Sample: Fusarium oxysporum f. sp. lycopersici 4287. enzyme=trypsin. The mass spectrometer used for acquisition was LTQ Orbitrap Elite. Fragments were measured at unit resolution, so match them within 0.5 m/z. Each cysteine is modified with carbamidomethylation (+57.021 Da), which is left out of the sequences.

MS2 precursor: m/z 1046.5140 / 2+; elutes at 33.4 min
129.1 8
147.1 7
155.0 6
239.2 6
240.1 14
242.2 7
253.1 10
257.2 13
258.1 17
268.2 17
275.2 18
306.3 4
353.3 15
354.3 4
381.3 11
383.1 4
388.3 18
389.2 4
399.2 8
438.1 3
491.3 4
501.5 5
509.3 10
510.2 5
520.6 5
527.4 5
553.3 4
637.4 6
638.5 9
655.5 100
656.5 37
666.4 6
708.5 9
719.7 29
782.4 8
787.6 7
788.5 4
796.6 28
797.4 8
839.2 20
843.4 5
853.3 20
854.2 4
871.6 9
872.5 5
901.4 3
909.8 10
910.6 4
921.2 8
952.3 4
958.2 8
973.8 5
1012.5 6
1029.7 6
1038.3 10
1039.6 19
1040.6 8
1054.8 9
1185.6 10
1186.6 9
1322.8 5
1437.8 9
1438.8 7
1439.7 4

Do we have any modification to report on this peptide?
The answer is no.

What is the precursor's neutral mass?
Multiplying (m/z − 1.00728) by 2 gives a neutral mass of 2091.013 Da.

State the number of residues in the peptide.
Number of residues: 19.

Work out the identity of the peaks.
147.1,y1 +K
275.2,y2 +Q
388.3,y3 +I
501.5,y4 +L
655.5,y6 +PG
527.4,y10 2+
253.1,b2 +HD
438.1,b4 +AN
708.5,b6 +NR
871.6,b7 +Y
1039.6,b9 +PA
1322.8,b12 +PGE
1437.8,b13 +D
719.7,b13 2+
796.6,b15 2+ +PG
909.8,b17 2+ +LI
129.1,y1-H2O
257.2,y2-H2O
258.1,y2-NH3
637.4,y6-H2O
638.5,y6-NH3
306.3,b3-H2O
843.4,a7
853.3,b7-H2O or b16 2+
389.2,y3 isotope
656.5,y6 isotope
872.5,b7 isotope
1040.6,b9 isotope
1438.8,b13 isotope

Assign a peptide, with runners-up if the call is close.
1. HDANNRYPAPGEDPGLIQK (firm, 99%)

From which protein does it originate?
glucan endo-1,6-beta-glucosidase (FOXG_02921, A0A0J9UID5), residues 240 to 258.

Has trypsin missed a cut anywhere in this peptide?
Missed cleavage count: 1; located after R6.

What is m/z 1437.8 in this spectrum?
For m/z 1437.8, the assignment is b13: the first 13 residues (HDANNRYPAPGED), charge 1+.